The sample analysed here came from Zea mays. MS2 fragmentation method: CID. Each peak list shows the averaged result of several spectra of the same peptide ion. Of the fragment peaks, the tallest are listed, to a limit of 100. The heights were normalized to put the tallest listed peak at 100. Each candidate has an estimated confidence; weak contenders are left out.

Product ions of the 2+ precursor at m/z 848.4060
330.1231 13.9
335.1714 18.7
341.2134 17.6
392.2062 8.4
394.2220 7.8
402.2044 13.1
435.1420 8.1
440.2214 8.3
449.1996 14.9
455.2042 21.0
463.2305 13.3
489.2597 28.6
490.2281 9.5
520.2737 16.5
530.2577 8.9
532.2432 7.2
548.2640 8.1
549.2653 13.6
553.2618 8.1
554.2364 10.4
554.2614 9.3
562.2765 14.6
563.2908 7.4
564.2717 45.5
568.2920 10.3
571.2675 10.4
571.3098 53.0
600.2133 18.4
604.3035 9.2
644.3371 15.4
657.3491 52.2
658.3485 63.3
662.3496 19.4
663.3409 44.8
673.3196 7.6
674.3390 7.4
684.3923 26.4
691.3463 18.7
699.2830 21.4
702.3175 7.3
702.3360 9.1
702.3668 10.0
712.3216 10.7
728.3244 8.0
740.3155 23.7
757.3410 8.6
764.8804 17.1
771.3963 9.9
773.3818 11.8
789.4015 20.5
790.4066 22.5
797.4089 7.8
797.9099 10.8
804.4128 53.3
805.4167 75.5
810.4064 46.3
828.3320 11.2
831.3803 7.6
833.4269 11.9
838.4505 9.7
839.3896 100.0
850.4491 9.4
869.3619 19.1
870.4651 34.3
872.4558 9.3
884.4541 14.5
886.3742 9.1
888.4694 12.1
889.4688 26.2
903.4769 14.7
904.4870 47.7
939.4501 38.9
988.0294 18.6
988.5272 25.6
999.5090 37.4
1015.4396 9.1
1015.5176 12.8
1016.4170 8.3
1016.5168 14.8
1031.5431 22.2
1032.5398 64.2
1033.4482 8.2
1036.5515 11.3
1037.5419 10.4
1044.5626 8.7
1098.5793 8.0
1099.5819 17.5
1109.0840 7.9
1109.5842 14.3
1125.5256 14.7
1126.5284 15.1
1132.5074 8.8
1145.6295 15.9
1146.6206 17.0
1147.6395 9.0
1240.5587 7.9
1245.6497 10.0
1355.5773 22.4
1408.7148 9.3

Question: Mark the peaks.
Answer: y3+ +MGK at 335.1714, y4+ +Q at 463.2305, y5+ +T at 564.2717, y6+ +V at 663.3409, y7+ +F at 810.4064, y8+ +E at 939.4501, y9+ +W at 1125.5256, y10+ +D at 1240.5587, y11+ +D at 1355.5773, b3+ +QLV at 341.2134, b5+ +DD at 571.2675, b6+ +W at 757.3410, b7+ +E at 886.3742, b8+ +F at 1033.4482, b9+ +V at 1132.5074, y9-H2O++ at 554.2614, b5-H2O+ at 553.2618, b5-NH3+ at 554.2364, b6-NH3+ at 740.3155, b7-NH3+ at 869.3619, b8-H2O+ at 1015.4396, b8-NH3+ at 1016.4170, precursor-H2O++ at 839.3896, internal VDD at 330.1231, y9+ M+1 at 1126.5284

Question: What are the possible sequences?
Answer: QLVDDWEFVTQMGK, 99%

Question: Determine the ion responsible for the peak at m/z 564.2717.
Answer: m/z 564.2717 is identified as y5+, representing the last 5 residues (TQMGK), charge 1+.

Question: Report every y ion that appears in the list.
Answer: y3, y4, y5, y6, y7, y8, y9, y10 and y11.